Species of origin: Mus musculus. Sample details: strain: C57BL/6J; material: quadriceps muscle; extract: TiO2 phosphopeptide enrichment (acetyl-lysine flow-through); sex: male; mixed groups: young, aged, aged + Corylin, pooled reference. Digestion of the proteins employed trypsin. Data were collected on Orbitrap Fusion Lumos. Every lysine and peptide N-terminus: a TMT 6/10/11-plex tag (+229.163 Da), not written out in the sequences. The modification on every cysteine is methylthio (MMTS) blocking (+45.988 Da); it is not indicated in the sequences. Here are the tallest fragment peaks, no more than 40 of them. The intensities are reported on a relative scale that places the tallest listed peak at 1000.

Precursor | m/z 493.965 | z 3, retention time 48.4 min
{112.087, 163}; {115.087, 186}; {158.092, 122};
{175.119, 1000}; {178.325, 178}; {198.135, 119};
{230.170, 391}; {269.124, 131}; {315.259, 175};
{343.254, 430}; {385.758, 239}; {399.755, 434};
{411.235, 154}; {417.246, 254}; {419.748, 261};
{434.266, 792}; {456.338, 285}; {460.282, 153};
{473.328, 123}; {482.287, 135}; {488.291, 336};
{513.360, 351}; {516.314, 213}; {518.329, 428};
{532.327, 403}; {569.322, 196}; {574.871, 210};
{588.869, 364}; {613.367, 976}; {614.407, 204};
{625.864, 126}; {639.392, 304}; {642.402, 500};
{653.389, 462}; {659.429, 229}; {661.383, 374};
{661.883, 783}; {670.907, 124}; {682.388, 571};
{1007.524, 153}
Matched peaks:
m/z 175.12: y1+
m/z 417.25: y3+
m/z 516.31: y4+
m/z 613.37: y5+
m/z 569.32: y10++
m/z 343.25: b1+
m/z 456.34: b2+
m/z 513.36: b3+
m/z 434.27: b6++
m/z 532.33: b8++
m/z 588.87: b9++
m/z 653.39: b10++
m/z 158.09: y1-NH3+
m/z 682.39: y6-H2O+
m/z 419.75: y7-H2O++
m/z 1007.52: y9-NH3+
m/z 315.26: a1+
m/z 488.29: precursor-NH3+++
m/z 112.09: imm R-NH3
m/z 230.17: cleaved tag
Best candidate: LLGQ(-nh3)RSPVLER (70%); none of these (30%)
Precursor neutral mass: 1478.873 Da